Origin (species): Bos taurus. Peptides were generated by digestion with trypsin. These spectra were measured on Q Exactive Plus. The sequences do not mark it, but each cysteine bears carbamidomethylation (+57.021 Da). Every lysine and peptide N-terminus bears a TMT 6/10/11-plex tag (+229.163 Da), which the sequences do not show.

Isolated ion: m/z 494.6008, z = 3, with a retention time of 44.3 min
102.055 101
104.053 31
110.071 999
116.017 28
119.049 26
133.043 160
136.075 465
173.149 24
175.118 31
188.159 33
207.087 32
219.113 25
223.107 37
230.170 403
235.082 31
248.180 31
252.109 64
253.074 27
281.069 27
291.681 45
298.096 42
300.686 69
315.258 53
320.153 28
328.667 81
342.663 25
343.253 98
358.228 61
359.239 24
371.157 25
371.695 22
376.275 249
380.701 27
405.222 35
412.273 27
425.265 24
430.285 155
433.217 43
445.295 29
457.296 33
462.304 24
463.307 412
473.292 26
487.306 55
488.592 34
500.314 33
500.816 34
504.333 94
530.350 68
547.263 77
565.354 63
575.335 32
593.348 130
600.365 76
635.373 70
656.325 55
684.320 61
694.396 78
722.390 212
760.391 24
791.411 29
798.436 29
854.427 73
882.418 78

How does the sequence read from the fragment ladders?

The 3+ precursor ion, m/z 494.6008, has neutral mass 1480.781 Da.

y series, C-terminal residue first, counted from water plus a proton (19.018):
y1 376.275: +357.257 = K(+229.16)
y2 463.307: +87.032 = S
y3 600.365: +137.058 = H
y4 760.391: +160.026 = C(+57.02)
From the end of the y ladder to the whole peptide (MH+): 721.40 = a stretch of undetermined residues

Here is the b series, read from the N-terminus and starting from a proton (1.007):
b1 343.253: +342.246 = L/I with the terminal +229.16
b2 430.285: +87.032 = S
b3 593.348: +163.063 = Y
b4 722.390: +129.042 = E
b5 882.418: +160.028 = C(+57.02)
Gap between the last b ion and the whole peptide (MH+, less water): 581.36 = a stretch of undetermined residues

The peptide assignment is ISYECHSK, for which the calculated mass is 1480.775 Da. The ladders do not distinguish L from I.

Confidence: 99%
Peak assignments: y1 (376.275), y2 (463.307), y3 (600.365), y3^2 (300.686), y4 (760.391), y4^2 (380.701), b1 (343.253), b2 (430.285), b3 (593.348), b4 (722.390), b5 (882.418), y2-H2O (445.295), y3-H2O^2 (291.681), y4-H2O^2 (371.695), b2-H2O (412.273), b3-H2O (575.335), a1 (315.258), a3 (565.354), a4 (694.396), a5 (854.427), p-H2O^3 (488.592), int(CH) (298.096), imm(E) (102.055), imm(H) (110.071), imm(C(cam)) (133.043), imm(Y) (136.075), whole tag (230.170)